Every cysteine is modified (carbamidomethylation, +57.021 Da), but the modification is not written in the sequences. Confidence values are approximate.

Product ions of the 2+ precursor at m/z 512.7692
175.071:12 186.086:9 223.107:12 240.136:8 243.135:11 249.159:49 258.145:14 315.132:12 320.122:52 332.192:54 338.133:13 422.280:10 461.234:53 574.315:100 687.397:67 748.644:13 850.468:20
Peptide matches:
* SSYLIEGQK (99%)
Mods: none | Cleavages seen: 5 of 8 | Measured neutral mass: 1023.524 Da | Order not shown by the fragments: G7-K9
Ions assigned:
- b2+, 175.071
- int GQ, 186.086
- int IE, 243.135
- y2-NH3+, 258.145
- int EGQ, 315.132
- b3-H2O+, 320.122
- y3+, 332.192
- b3+, 338.133
- y4+, 461.234
- y5+, 574.315
- y6+, 687.397
- y7+, 850.468

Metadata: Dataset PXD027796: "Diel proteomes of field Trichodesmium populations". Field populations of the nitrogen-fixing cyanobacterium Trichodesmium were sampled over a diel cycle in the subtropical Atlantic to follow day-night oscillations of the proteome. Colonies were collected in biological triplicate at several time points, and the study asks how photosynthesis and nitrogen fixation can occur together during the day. Digest: trypsin. The peptides were measured on Q Exactive HF.